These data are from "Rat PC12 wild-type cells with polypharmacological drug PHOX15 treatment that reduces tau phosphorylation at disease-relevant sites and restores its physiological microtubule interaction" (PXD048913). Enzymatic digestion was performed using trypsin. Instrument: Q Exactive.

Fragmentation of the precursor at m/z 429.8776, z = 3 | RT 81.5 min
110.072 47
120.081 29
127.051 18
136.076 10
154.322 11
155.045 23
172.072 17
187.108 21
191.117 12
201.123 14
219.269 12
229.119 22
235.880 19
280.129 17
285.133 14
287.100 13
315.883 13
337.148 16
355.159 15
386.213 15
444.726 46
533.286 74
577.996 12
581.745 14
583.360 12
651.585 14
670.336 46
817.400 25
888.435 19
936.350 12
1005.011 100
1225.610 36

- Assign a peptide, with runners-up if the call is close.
  * GNDIAFHFNPR, probability 0.99

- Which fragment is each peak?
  {"110.072": "imm. H", "120.081": "imm. F", "155.045": "b(2)-NH3", "172.072": "b(2)", "201.123": "internal DI-CO", "229.119": "internal DI", "285.133": "internal FH", "287.100": "b(3)", "386.213": "y(3)", "444.726": "y(7)++", "533.286": "y(4)", "670.336": "y(5)", "817.400": "y(6)", "888.435": "y(7)"}